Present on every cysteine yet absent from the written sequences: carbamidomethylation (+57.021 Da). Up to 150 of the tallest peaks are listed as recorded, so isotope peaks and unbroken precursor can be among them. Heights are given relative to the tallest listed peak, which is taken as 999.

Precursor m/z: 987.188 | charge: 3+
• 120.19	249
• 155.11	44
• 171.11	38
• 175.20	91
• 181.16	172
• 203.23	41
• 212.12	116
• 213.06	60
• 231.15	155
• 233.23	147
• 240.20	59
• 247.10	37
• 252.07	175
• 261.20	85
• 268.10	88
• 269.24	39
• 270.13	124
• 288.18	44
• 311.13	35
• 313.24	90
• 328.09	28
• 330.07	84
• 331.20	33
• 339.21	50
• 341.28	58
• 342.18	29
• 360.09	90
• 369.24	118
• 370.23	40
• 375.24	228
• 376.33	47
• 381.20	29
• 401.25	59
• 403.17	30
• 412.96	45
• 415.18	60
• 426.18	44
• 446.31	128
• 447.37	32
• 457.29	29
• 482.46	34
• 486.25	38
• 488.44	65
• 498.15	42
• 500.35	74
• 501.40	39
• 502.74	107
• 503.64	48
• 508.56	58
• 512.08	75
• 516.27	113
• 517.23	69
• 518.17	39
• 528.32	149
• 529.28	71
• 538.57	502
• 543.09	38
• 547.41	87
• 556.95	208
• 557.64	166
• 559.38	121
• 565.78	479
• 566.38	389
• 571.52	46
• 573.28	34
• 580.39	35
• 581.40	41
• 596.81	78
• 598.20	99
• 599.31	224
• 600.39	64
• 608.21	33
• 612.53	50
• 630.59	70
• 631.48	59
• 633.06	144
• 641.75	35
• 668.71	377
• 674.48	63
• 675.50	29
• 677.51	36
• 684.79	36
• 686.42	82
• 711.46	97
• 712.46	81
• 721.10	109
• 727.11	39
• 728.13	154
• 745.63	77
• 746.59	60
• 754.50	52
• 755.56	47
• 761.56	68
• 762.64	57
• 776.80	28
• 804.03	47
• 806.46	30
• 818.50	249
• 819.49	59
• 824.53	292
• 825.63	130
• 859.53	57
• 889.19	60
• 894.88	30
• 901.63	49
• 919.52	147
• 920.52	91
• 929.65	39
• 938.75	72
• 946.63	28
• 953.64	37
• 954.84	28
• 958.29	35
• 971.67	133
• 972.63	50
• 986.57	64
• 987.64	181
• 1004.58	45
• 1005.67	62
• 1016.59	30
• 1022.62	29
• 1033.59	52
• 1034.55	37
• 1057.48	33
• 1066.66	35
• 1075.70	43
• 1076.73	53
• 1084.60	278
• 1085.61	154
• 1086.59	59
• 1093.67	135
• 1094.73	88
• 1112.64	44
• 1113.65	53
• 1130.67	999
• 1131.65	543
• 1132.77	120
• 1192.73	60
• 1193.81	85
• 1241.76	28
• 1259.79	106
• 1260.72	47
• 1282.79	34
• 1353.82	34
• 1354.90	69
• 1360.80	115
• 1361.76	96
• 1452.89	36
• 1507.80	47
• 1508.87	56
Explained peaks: y_1 +R (175.20) | y_2 +L (288.18) | y_3 +S (375.24) | y_4 +A (446.31) | y_5 +L (559.38) | y_6 +D (674.48) | y_8 +GS (818.50) | y_9 +T (919.52) | y_10 +N (1033.59) | y_11 +P (1130.67) | y_11^2+ (565.78) | y_13 +TE (1360.80) | y_14 +F (1507.80) | y_14^2+ (754.50) | y_15^2+ +V (804.03) | b_2 +FL (261.20) | b_4 +PG (415.18) | b_5 +I (528.32) | b_6 +A (599.31) | b_7 +S (686.42) | b_11 (1084.60) | b_13 +PT (1282.79) | b_14 +A (1353.82) | b_15 +V (1452.89) | y_2-H2O (270.13) | b_6-H2O (581.40) | b_14-H2O^2+ (668.71) | a_2 (233.23) | y_3 isotope (376.33) | y_4 isotope (447.37) | b_5 isotope (529.28) | b_6 isotope (600.39) | y_6 isotope (675.50) | y_8 isotope (819.49) | y_9 isotope (920.52) | y_10 isotope (1034.55) | b_11 isotope (1085.61) | y_11 isotope (1131.65) | y_13 isotope (1361.76)
Ranking: {"FLPGIASGDILPTAVFTEPNTGSDLASLR": 0.99}
Modifications: none
Theoretical neutral mass: 2958.5339 Da
Intensity explained: 40%
Backbone bonds with an ion: 20 of 28
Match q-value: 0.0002
Order not shown by the fragments: F1-L2, P3-G4, G8-L11, P12-T13, T17-E18, G22-S23

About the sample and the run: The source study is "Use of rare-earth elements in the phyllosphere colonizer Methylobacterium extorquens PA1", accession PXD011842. Material from Methylorubrum extorquens PA1 was analysed. Proteolysis was carried out with trypsin. Instrument: Orbitrap Fusion (fragmentation by HCD). Fragment tolerance: 0.5 m/z.